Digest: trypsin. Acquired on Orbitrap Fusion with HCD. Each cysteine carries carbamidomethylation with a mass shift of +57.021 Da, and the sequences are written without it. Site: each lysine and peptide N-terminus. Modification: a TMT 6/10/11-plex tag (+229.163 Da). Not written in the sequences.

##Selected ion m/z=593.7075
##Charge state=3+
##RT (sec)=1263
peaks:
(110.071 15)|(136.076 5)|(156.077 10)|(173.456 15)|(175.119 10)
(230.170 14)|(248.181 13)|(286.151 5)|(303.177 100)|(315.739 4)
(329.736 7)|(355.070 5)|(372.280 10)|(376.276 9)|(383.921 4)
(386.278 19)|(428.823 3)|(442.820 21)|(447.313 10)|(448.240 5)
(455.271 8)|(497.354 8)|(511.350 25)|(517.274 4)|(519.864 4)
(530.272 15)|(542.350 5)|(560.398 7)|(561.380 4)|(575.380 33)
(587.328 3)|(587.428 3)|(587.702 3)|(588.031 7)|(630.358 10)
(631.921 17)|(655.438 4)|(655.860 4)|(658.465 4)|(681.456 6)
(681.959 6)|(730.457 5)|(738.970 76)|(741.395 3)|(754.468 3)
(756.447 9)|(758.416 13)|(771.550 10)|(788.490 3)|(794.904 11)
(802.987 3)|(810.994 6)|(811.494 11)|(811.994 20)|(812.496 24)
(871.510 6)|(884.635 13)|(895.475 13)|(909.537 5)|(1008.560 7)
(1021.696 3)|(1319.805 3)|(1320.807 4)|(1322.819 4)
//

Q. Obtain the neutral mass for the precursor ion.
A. 1778.101 Da, calculated as (m/z − 1.00728) × 3.

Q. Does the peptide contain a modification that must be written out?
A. No, none to report.

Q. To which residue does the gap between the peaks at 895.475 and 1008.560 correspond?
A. Between the peaks lies a gap of 113.085, matching leucine or isoleucine (L/I), for which the residue mass is 113.084.

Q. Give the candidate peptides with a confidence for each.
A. KAILHQLVDQR
Match confidence: very strong
Other possibilities: none in contention

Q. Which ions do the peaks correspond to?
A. 110.07 H immonium, 175.12 y1, 230.17 whole tag, 286.15 y2-NH3, 303.18 y2, 329.74 b2(2+), 386.28 b3(2+), 442.82 b4(2+), 448.24 y7(2+), 511.35 b5(2+), 517.27 y4, 575.38 b6(2+), 587.43 b1, 587.70 precursor-H2O(3+), 588.03 precursor-NH3(3+), 630.36 y5, 631.92 b7(2+), 658.47 b2, 681.46 b8(2+), 681.96 b8(2+) M+1, 730.46 b9-NH3(2+), 738.97 b9(2+), 741.40 y6-NH3, 758.42 y6, 771.55 b3, 884.64 b4, 895.48 y7, 1008.56 y8, 1021.70 b5

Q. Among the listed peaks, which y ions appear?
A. y1, y2, y4, y5, y6, y7 and y8.

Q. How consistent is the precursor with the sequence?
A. With a calculated m/z of 593.7050, the error comes to +4.2 ppm.

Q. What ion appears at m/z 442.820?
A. The peak at m/z 442.820 belongs to b4(2+), i.e. the first 4 residues (KAIL), charge 2+.